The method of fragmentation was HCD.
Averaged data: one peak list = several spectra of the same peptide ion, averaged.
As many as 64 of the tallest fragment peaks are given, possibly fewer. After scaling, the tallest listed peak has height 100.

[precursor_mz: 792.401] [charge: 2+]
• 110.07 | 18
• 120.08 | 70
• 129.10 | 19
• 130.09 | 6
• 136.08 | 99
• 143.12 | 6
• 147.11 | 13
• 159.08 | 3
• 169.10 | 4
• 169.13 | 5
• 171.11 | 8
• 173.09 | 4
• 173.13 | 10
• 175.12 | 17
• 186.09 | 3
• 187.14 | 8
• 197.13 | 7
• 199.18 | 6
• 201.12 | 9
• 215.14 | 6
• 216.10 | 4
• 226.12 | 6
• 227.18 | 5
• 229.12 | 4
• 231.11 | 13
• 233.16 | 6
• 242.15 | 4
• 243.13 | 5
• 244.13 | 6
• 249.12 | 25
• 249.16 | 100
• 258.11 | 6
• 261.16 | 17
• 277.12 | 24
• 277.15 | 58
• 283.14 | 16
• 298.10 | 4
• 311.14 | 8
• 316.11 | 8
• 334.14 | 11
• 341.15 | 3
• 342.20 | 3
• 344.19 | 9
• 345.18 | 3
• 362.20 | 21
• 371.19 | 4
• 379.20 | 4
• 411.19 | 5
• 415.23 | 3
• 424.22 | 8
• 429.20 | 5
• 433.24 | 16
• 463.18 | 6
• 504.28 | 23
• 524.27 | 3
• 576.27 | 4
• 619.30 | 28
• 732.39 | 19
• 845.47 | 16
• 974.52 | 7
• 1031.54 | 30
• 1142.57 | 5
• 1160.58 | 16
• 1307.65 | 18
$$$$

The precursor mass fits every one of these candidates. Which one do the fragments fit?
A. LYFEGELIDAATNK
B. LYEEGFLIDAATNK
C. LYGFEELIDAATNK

A (LYFEGELIDAATNK).

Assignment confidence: secure
Fragment matches: immonium F (120.08); y1-H2O+ (129.10); y1-NH3+ (130.09); immonium Y (136.08); y1+ (147.11); AT internal (173.09); LI-CO internal (199.18); ID-CO internal (201.12); EL-CO internal (215.14); TN internal (216.10); LI internal (227.18); ID internal (229.12); EL internal (243.13); y2-NH3+ (244.13); FE-CO internal (249.12); a2+ (249.16); DAA internal (258.11); y2+ (261.16); FE internal (277.12); b2+ (277.15); YF-CO internal (283.14); EGE-H2O internal (298.10); YF internal (311.14); EGE internal (316.11); FEG internal (334.14); LID internal (342.20); y3-H2O+ (344.19); y3-NH3+ (345.18); y3+ (362.20); IDAA internal (371.19); y4-H2O+ (415.23); b3+ (424.22); EGEL internal (429.20); y4+ (433.24); FEGE internal (463.18); y5+ (504.28); y6+ (619.30); y7+ (732.39); y8+ (845.47); y9+ (974.52); y10+ (1031.54); y11-H2O+ (1142.57); y11+ (1160.58); y12+ (1307.65)